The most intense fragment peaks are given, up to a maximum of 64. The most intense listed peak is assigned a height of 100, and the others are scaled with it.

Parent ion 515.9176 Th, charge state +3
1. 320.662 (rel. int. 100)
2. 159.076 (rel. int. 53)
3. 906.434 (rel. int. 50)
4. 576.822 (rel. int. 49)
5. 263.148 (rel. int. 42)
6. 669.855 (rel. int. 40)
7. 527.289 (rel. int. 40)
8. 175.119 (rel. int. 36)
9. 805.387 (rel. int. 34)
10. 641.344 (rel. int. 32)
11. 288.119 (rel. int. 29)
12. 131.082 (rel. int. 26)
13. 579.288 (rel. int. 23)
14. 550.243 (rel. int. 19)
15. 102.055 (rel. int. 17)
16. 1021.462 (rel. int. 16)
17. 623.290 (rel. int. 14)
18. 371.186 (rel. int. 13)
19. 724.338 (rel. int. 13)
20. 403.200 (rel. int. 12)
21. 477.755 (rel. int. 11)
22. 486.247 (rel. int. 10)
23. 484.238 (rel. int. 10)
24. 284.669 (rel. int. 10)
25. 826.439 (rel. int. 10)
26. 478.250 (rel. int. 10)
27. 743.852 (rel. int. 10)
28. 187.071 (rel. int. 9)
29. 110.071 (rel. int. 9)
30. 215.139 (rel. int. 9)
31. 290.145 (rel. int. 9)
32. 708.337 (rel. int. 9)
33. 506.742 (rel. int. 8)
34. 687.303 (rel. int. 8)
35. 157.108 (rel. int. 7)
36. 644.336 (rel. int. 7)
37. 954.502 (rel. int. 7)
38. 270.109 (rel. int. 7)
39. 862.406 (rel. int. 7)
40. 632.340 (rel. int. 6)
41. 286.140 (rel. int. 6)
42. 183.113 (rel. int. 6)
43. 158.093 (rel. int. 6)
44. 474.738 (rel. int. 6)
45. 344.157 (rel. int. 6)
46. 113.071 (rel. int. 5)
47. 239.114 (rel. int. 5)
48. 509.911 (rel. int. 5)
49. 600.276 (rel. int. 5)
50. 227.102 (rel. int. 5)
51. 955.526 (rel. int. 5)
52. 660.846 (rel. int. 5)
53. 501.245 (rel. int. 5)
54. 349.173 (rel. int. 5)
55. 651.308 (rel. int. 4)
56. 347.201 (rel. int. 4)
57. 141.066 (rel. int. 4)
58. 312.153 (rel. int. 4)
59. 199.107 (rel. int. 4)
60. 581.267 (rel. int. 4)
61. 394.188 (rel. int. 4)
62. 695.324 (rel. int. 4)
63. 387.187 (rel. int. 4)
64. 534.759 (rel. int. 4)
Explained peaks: 175.119 -> y(1)+ +R, 347.201 -> y(3)+ +TA, 478.250 -> y(4)+ +M, 579.288 -> y(5)+ +T, 290.145 -> y(5)++, 708.337 -> y(6)+ +E, 805.387 -> y(7)+ +P, 403.200 -> y(7)++, 906.434 -> y(8)+ +T, 1021.462 -> y(9)+ +D, 695.324 -> y(12)++ +RPD, 157.108 -> b(2)++ +RR, 263.148 -> b(4)++ +PD, 320.662 -> b(5)++ +D, 371.186 -> b(6)++ +T, 484.238 -> b(8)++ +PE, 534.759 -> b(9)++ +T, 600.276 -> b(10)++ +M, 158.093 -> y(1)-NH3+, 394.188 -> y(7)-H2O++, 623.290 -> b(5)-NH3+, 312.153 -> b(5)-NH3++, 724.338 -> b(6)-NH3+, 509.911 -> precursor-H2O+++, 199.107 -> internal TP, 227.102 -> internal PE, 102.055 -> Imm-E
Ranked matches:
* RRPDDTPETMTAR - 0.99
Mods: none; Theoretical neutral mass: 1544.7365 Da; Precursor mass error: -3.6 ppm; Share of listed intensity explained: 49%; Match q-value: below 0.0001; Precursor neutral mass: 1544.731 Da

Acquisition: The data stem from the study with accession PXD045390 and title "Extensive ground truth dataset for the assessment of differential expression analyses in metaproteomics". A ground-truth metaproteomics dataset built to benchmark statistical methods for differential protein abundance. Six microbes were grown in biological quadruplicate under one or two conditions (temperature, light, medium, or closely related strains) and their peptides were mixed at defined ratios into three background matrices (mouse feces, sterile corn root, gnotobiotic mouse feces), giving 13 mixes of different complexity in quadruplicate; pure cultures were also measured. Digestion: trypsin. Acquisition details: instrument Orbitrap Exploris 480, fragmentation HCD.